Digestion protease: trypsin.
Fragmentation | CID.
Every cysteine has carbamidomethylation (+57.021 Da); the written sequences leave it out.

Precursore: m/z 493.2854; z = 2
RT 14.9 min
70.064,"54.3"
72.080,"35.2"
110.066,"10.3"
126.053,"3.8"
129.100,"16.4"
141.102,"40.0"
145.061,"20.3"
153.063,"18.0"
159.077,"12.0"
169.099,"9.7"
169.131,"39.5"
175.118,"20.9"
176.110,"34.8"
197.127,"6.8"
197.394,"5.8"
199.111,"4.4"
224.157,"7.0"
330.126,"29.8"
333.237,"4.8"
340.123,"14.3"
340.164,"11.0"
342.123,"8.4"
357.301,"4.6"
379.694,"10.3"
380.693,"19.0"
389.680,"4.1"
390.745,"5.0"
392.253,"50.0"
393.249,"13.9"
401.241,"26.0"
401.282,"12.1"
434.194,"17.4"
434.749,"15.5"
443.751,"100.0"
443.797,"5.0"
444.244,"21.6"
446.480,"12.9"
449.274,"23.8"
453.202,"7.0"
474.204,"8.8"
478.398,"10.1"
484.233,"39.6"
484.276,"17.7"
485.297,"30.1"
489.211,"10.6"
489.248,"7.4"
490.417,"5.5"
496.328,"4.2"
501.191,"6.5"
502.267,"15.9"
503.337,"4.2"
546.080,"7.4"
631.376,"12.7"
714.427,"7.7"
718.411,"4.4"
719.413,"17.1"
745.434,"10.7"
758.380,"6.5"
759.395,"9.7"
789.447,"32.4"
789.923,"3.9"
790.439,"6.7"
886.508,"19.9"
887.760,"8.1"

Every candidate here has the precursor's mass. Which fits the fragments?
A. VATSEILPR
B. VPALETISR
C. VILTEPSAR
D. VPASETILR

Result: D, VPASETILR. Ion types: b and y; matched: 4 for A, 6 for B, 3 for C and 9 for D.

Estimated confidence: 0.99
Peaks accounted for:
ion	m/z
y8++	443.751
imm P	70.064
b5	484.233
a2	169.131
imm V	72.080
y7	789.447
y1	175.118
y8	886.508
precursor-H2O++	484.276
y8-H2O++	434.749
y5	631.376
y3	401.282
b2	197.127
y6	718.411